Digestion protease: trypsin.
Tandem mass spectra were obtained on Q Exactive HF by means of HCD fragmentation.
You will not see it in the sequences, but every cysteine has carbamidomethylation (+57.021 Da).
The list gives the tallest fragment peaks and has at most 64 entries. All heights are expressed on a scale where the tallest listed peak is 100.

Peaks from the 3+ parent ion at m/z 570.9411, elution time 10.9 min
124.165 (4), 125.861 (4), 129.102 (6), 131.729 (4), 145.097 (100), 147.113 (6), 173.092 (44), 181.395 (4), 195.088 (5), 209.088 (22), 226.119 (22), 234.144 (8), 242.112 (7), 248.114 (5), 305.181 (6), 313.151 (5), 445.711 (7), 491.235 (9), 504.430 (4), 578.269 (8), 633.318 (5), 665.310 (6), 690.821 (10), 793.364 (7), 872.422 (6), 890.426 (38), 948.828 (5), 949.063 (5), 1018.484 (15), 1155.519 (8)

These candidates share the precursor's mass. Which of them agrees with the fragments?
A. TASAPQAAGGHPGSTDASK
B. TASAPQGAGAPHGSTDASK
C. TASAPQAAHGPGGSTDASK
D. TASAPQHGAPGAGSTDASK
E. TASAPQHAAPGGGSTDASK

Candidate D: TASAPQHGAPGAGSTDASK.

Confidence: 99%
Fragment ions:
* 147.113 = y1
* 234.144 = y2
* 305.181 = y3
* 665.310 = y7
* 793.364 = y9
* 890.426 = y10
* 445.711 = y10++
* 1018.484 = y12
* 1155.519 = y13
* 578.269 = y13++
* 690.821 = y15++
* 173.092 = b2
* 129.102 = y1-H2O
* 872.422 = y10-H2O
* 242.112 = b3-H2O
* 313.151 = b4-H2O
* 145.097 = a2
* 195.088 = int HG
* 226.119 = int PQ
* 491.235 = int PQHGA